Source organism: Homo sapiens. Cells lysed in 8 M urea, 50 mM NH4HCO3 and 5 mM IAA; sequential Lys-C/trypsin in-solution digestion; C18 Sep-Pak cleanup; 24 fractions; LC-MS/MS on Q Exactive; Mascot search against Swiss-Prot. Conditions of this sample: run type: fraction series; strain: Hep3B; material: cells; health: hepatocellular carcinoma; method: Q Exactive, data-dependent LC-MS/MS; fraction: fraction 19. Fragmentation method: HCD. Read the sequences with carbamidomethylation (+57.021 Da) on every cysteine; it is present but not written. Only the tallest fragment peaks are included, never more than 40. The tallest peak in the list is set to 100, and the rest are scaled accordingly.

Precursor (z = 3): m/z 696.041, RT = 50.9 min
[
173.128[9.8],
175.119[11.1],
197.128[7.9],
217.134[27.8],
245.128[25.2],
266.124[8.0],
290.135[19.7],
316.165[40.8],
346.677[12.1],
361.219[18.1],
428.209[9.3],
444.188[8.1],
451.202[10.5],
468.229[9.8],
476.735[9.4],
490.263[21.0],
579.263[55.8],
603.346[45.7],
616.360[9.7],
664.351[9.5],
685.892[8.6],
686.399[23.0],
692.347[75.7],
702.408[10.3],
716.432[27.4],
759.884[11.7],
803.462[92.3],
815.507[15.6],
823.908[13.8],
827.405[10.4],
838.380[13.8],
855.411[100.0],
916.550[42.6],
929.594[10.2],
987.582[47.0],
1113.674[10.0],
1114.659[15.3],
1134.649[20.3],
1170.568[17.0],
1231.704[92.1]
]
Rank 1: HQANQLYPFAISLIESVR (99%)
PTMs: none
Calculated mass: 2085.1007 Da
Matched intensity: 84%
Bonds covered: 14 of 17
From protein: Cytoplasmic dynein 1 heavy chain 1 (DYNC1H1, Q14204)
Position in protein: 769-786
Organism: Homo sapiens
Measured neutral mass: 2085.101 Da
Residues the ladder does not order: H1-Q2, A3-N4, S16-V17
Fragment ions: b7 at 855.41, y7 at 803.46, y11 at 1231.70, b6 at 692.35, b5 at 579.26, y9 at 987.58, y5 at 603.35, y8 at 916.55, internal PFA at 316.17, internal PF-CO at 217.13, y6 at 716.43, internal PF at 245.13, y4 at 490.26, y10 at 1134.65, b5++ at 290.14, y3 at 361.22, b10 at 1170.57, b7-NH3 at 838.38, b6++ at 346.68, y1 at 175.12, b4 at 451.20, y11++ at 616.36, a6 at 664.35, b8++ at 476.74, b7++ at 428.21, b2 at 266.12